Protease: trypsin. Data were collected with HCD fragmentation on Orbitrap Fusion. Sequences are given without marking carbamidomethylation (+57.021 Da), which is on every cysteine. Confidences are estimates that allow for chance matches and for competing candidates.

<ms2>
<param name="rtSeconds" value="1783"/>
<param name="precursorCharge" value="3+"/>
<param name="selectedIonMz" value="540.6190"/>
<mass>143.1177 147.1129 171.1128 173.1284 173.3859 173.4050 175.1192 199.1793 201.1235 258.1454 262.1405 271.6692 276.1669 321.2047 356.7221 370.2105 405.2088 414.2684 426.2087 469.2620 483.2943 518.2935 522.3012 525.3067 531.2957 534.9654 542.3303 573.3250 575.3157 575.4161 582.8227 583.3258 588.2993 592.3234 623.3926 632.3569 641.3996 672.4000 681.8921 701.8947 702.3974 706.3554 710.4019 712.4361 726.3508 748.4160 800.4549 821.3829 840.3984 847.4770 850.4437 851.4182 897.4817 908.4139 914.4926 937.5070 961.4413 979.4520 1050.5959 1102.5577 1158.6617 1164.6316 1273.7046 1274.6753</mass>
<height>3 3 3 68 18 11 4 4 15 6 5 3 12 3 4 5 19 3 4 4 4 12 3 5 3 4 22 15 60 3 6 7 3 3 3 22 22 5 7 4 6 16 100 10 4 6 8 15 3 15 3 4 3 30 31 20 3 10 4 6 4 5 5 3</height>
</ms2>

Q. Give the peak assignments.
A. 143.12 [int(VA-CO)] | 171.11 [int(VA)] | 175.12 [y(1)] | 258.15 [int(VAS)] | 271.67 [b(5)++] | 276.17 [y(2)] | 321.20 [b(6)++] | 356.72 [b(7)++] | 370.21 [int(AQVA)] | 405.21 [y(3)] | 414.27 [b(4)] | 518.29 [y(4)] | 525.31 [b(5)-NH3] | 542.33 [b(5)] | 575.32 [y(5)] | 623.39 [b(6)-H2O] | 641.40 [b(6)] | 706.36 [y(6)] | 712.44 [b(7)] | 821.38 [y(7)] | 908.41 [y(8)] | 914.49 [b(9)] | 961.44 [y(9)-H2O] | 979.45 [y(9)] | 1102.56 [b(11)]

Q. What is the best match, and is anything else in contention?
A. KTIAQVASDMGIETR
Chance of being right: 99%

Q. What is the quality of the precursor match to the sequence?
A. With a calculated m/z of 540.6189, the error comes to +0.2 ppm.

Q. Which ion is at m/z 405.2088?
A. The identity of the m/z 405.2088 peak is y(3): the last 3 residues (ETR), charge 1+.

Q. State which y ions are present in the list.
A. y1, y2, y3, y4, y5, y6, y7, y8 and y9.